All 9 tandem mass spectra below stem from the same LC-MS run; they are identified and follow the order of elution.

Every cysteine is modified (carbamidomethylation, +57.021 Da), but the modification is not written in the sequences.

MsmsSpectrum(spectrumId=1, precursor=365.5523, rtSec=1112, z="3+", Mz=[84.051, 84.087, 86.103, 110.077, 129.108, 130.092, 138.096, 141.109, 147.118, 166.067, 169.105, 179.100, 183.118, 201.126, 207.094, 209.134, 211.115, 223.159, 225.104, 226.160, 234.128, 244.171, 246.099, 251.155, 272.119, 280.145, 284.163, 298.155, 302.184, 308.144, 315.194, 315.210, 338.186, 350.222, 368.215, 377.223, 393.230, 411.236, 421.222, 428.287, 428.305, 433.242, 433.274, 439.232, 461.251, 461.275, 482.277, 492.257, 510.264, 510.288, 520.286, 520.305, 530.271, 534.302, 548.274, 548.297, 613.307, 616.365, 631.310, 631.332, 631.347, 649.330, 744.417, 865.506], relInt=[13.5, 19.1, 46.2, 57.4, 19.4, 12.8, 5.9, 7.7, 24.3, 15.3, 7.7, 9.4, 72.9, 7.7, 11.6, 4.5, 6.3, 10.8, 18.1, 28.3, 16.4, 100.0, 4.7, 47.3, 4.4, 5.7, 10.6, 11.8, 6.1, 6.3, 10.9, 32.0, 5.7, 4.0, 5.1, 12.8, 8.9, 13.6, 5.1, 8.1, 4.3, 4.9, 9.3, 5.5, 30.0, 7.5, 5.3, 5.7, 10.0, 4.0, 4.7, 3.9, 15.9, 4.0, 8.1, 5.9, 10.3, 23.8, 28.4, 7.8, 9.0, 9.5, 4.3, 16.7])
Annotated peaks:
y4 428.287
y6 +ST 616.365
y7 2+ +H 377.223
y7-H2O 2+ 368.215
b4-H2O 461.251
b5-H2O 548.274
b6-H2O 649.330
a2 201.126
Ranked matches:
  EVIHSTLAPK, 0.90
Chemical formula: C49H83N13O15; Precursor mass error: +20.0 ppm; Intensity explained: 11%; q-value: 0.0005; From protein: RutC family protein HP_0944 (HP_0944, O25598)

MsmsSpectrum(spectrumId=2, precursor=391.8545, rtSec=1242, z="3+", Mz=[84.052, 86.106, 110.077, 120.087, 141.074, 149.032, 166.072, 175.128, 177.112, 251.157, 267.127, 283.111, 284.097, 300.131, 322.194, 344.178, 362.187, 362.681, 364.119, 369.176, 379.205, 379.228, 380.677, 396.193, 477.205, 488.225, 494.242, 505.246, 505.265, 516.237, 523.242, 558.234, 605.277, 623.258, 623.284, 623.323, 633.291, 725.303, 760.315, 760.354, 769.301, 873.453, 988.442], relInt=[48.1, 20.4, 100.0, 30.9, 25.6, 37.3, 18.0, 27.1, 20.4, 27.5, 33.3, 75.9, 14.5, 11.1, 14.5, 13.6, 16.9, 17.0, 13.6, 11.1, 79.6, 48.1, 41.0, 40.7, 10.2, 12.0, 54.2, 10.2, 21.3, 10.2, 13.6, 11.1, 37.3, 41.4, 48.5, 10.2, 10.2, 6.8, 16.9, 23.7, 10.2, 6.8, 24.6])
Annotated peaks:
y2 +FR 322.194
y3 +G 379.205
y4 +D 494.242
y5 +E 623.284
y6 +H 760.354
y6 2+ 380.677
y8 +DL 988.442
y9 2+ +G 523.242
y3-NH3 362.187
y4-NH3 477.205
y5-H2O 605.277
b3-H2O 283.111
b4-H2O 396.193
b5-H2O 2+ 267.127
Ranked matches:
  QGDLHEDGFR, 0.99
Chemical formula: C49H72N16O18; Precursor mass error: +17.5 ppm; Intensity explained: 44%; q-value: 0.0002

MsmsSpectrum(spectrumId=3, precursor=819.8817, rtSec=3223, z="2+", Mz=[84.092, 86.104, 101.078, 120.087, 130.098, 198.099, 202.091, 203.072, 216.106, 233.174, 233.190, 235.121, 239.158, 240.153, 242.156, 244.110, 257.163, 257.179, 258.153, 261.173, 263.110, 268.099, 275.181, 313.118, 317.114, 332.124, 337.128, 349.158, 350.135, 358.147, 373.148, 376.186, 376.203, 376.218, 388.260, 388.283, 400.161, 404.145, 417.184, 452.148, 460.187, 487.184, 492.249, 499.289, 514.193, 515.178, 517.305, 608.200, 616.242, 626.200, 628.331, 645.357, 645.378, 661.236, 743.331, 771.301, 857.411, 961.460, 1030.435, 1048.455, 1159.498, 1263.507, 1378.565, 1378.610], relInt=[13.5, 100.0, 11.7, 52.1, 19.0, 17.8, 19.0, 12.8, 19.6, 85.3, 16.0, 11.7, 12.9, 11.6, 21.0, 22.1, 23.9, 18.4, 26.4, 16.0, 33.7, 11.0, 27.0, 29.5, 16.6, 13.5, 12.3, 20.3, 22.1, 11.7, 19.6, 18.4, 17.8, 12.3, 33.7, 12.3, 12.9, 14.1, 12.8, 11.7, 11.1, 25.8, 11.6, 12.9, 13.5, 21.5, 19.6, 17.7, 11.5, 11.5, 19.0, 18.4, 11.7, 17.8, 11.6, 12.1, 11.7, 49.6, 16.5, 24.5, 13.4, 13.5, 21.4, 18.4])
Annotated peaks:
y3 +LQK 388.260
y4 +E 517.305
y5 +Q 645.357
y8 +SND 961.460
y12 1378.610
b3 +IFD 376.186
y2-H2O 257.163
y4-H2O 499.289
y5-NH3 628.331
y7-NH3 857.411
Ranked matches:
  IFDSQSSNDQELQK, 0.90
Chemical formula: C68H107N19O28; Precursor mass error: -2.7 ppm; Intensity explained: 17%; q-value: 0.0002

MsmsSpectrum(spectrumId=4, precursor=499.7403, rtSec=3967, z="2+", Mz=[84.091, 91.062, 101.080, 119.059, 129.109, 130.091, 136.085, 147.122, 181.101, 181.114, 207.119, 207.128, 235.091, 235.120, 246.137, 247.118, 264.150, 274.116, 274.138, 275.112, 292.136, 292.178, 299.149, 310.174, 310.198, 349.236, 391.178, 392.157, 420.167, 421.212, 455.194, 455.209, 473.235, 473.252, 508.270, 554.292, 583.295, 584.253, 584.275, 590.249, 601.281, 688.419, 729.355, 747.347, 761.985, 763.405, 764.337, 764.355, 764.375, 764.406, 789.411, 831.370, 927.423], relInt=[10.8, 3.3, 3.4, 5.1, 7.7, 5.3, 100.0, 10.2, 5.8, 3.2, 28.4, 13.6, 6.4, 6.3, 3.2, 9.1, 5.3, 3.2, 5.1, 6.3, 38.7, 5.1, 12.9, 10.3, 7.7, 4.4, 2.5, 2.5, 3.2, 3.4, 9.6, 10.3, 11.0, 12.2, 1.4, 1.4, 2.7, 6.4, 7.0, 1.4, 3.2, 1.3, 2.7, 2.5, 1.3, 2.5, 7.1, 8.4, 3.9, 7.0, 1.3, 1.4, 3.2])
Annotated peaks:
y2 +YK 310.174
y3 +Y 473.235
y5 +YQ 764.355
y6 +Y 927.423
y4-NH3 584.275
y5-NH3 747.347
Ranked matches:
  AYYQYYK, 0.90
Chemical formula: C50H63N9O13; Precursor mass error: +11.5 ppm; Intensity explained: 10%; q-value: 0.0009; From protein: TonB-dependent receptor family protein (F7218_04630, A0A7K1P0Z6)

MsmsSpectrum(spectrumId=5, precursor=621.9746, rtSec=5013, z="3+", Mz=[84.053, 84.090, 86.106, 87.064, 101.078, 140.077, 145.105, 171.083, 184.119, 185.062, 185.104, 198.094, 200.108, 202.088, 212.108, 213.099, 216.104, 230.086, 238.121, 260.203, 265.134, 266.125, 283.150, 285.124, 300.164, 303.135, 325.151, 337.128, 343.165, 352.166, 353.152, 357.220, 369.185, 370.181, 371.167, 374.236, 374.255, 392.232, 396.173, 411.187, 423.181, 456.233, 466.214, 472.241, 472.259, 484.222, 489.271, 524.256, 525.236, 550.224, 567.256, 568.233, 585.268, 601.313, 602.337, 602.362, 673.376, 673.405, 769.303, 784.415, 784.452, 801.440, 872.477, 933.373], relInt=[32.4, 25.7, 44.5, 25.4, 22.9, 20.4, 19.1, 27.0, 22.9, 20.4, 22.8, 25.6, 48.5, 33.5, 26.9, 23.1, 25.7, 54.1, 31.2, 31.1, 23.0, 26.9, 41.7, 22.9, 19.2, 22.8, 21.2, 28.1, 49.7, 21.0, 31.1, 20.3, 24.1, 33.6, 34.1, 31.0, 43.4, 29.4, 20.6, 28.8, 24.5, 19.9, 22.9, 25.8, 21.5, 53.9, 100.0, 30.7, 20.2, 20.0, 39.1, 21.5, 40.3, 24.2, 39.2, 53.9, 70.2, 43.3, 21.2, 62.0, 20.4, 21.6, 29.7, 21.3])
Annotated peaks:
y3 +NLK 374.236
y4 +D 489.271
y5 +I 602.362
y6 +A 673.376
y7 +Q 801.440
y8 +A 872.477
y3-NH3 357.220
y4-NH3 472.241
y7-NH3 784.415
b5-H2O 484.222
b6-H2O 585.268
Ranked matches:
  QTASNTNSSTAQAIDNLK, 0.90
Chemical formula: C74H126N24O32; Precursor mass error: +2.7 ppm; Intensity explained: 25%; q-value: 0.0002

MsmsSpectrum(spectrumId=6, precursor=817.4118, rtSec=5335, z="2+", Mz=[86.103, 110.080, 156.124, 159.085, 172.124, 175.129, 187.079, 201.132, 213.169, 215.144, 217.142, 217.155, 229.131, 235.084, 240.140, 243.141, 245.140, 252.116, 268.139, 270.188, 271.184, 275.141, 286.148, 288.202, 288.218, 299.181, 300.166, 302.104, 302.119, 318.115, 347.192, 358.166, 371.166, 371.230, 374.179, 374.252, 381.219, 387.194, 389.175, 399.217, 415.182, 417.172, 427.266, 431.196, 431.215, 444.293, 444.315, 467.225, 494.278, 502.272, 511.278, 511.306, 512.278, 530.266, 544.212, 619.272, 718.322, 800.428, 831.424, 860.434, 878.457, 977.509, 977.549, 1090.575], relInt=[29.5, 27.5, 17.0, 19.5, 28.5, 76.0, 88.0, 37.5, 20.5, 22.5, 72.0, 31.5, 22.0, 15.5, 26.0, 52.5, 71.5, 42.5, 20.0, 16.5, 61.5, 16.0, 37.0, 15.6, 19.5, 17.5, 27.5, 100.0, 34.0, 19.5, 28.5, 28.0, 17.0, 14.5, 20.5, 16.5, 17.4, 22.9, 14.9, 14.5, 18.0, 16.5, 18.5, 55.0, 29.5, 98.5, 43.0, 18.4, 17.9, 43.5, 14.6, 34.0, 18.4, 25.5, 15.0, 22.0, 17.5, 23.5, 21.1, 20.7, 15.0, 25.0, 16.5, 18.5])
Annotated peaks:
y4 511.306
y7 +ETH 878.457
y8 +V 977.509
b3 +DAD 302.104
b4 +I 415.182
y4-NH3 494.278
y7-H2O 860.434
y7-NH3 2+ 431.215
a4 387.194
Ranked matches:
  DADIEIVETHHNLK, 0.90
Chemical formula: C70H112N20O25; Precursor mass error: -1.0 ppm; Intensity explained: 15%; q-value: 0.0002; From protein: 4-hydroxy-tetrahydrodipicolinate reductase (dapB, Q9ZLW6)

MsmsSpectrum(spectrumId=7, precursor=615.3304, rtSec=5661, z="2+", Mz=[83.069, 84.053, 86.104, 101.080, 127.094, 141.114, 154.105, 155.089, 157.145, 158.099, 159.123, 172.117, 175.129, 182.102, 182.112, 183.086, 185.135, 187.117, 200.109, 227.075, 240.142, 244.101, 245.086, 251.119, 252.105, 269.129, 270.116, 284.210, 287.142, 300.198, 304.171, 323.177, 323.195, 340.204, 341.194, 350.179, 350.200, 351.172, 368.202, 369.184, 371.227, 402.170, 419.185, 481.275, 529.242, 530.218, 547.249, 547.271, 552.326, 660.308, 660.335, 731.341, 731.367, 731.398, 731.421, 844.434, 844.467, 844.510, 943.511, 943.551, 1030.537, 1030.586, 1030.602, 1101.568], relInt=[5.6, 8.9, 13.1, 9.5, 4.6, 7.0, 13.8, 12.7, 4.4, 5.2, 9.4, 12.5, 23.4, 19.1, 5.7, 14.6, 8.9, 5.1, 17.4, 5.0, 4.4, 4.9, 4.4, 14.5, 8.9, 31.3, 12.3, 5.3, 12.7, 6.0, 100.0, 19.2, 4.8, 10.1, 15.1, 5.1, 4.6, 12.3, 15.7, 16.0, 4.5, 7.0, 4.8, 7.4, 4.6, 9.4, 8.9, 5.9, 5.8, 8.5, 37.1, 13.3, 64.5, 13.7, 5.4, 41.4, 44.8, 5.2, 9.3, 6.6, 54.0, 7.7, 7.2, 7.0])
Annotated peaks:
y3 +DER 419.185
y4 +Q 547.249
y5 +L 660.335
y6 +A 731.367
y7 +L 844.467
y8 +V 943.511
y9 +S 1030.537
y10 +A 1101.568
y3-NH3 402.170
y4-H2O 529.242
y4-NH3 530.218
b3-H2O 269.129
b4-NH3 369.184
b5-H2O 481.275
internal-ASVL 371.227
Ranked matches:
  QASVLALQDER, 0.99
Chemical formula: C51H88N16O19; Precursor mass error: +4.1 ppm; Intensity explained: 35%; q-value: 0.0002

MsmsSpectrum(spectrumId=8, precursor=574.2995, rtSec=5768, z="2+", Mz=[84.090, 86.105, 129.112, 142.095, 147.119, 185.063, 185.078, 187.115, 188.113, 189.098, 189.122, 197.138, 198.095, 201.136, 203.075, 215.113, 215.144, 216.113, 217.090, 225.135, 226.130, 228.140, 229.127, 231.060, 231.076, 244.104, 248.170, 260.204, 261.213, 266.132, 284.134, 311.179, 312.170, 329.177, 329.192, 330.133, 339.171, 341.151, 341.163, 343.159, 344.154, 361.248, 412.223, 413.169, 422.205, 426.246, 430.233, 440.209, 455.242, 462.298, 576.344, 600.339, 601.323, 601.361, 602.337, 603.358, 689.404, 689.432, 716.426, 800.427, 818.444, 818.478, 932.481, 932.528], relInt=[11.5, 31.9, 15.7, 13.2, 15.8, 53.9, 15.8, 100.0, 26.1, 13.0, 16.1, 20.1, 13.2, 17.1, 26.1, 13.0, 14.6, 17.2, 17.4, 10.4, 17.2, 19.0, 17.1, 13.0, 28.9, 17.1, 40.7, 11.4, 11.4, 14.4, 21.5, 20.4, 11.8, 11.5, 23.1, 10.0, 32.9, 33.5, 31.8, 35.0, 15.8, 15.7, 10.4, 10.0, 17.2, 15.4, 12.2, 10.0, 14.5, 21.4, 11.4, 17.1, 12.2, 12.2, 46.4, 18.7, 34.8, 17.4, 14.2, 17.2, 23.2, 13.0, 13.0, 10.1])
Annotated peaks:
y3 +LTK 361.248
y4 +T 462.298
y5 +N 576.344
y6 +L 689.432
y7 +E 818.478
b2 +DD 231.060
b3 +V 330.133
Ranked matches:
  DDVELNTLTK, 0.90
Chemical formula: C48H82N12O20; Precursor mass error: +6.6 ppm; Intensity explained: 8%; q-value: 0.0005

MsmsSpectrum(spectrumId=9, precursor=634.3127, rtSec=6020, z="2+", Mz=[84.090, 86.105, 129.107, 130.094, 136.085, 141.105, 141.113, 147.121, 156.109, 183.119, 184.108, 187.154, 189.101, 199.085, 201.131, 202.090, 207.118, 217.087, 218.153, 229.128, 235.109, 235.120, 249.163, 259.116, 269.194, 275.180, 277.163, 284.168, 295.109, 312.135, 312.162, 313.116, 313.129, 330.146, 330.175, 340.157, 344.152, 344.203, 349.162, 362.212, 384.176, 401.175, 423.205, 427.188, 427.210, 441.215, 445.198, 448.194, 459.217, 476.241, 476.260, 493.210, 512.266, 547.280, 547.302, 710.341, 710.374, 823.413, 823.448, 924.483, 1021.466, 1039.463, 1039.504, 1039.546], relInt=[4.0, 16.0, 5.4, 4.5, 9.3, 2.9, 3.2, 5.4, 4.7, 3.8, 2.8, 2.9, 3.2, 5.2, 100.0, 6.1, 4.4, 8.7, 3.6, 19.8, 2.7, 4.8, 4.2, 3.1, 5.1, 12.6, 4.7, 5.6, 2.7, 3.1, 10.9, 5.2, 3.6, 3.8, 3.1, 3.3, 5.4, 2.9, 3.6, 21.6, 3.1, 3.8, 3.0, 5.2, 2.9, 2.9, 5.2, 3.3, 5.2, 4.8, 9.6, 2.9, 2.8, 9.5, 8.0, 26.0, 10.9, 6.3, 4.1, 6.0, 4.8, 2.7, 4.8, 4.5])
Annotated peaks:
y2 +AK 218.153
y5 +NSG 476.241
y6 +A 547.280
y7 +Y 710.341
y9 +TL 924.483
y10 +D 1039.504
b4 445.198
y5-NH3 459.217
b4-H2O 427.188
Ranked matches:
  DIDTLYANSGAK, 0.90
Chemical formula: C54H86N14O21; Precursor mass error: +1.3 ppm; Intensity explained: 15%; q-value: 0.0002

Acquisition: Sample details: organism: Helicobacter pylori. The proteins underwent trypsin digestion.